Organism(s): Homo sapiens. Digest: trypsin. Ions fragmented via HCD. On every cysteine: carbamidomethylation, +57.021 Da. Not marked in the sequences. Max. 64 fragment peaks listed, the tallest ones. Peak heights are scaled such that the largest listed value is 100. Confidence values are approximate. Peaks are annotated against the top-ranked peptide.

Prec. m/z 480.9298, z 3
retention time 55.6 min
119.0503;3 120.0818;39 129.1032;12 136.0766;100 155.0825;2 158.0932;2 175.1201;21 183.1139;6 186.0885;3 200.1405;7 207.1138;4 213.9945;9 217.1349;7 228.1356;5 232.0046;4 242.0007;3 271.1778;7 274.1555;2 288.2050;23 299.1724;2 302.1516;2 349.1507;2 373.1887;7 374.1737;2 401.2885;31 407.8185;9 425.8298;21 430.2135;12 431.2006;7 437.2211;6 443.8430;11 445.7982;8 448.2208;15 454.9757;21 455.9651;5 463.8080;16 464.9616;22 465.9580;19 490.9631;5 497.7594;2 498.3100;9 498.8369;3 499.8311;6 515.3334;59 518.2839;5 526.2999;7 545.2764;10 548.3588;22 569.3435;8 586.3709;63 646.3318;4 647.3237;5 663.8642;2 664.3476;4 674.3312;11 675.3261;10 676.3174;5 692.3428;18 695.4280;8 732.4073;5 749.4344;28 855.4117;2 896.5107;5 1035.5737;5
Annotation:
175.1201: y(1)
288.2050: y(2)
401.2885: y(3)
515.3334: y(4)
586.3709: y(5)
749.4344: y(6)
896.5107: y(7)
228.1356: b(2)
448.2208: b(4)
545.2764: b(5)
692.3428: b(6)
855.4117: b(7)
158.0932: y(1)-NH3
271.1778: y(2)-NH3
498.3100: y(4)-NH3
569.3435: y(5)-NH3
732.4073: y(6)-NH3
373.1887: b(3)-H2O
374.1737: b(3)-NH3
430.2135: b(4)-H2O
431.2006: b(4)-NH3
674.3312: b(6)-H2O
200.1405: a(2)
664.3476: a(6)
155.0825: int. GP
186.0885: int. AN
299.1724: int. ANI
302.1516: int. GPF
349.1507: int. YAN
120.0818: imm F
136.0766: imm Y
Top hit: QVYGPFYANILR (99%)
Modifications: none; Formula: C69H101N17O17; Protein: T-complex protein 11-like protein 2 (TCP11L2, Q8N4U5); Residues: 489-500; Neutral mass: 1439.768 Da